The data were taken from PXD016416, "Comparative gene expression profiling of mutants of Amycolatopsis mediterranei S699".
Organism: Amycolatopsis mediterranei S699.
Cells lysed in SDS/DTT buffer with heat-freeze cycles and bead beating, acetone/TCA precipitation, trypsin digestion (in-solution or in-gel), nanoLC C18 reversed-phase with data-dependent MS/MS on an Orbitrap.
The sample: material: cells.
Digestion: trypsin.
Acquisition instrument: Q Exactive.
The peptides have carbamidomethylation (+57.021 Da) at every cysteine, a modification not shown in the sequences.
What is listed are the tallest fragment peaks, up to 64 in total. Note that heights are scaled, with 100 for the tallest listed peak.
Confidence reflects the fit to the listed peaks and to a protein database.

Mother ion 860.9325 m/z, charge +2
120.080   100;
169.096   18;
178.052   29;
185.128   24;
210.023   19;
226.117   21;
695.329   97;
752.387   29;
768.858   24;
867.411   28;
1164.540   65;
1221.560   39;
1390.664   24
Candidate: LAFPAGPEADTDLTFR (probable)
Theoretical neutral mass: 1719.8468 Da | Precursor mass error: +2.1 ppm | Share of listed intensity explained: 86% | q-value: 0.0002 | Protein: Beta-lactamase/prolyl oligopeptidase (RAM_17630, A0A9R0NWM5)
Fragment assignments:
y6+: 752.387
y7+ +D: 867.411
y10+ +PEA: 1164.540
y11+ +G: 1221.560
y13++ +PA: 695.329
y14++ +F: 768.858
b2+ +LA: 185.128
internal-PA: 169.096
internal-PAG: 226.117
immonium F: 120.080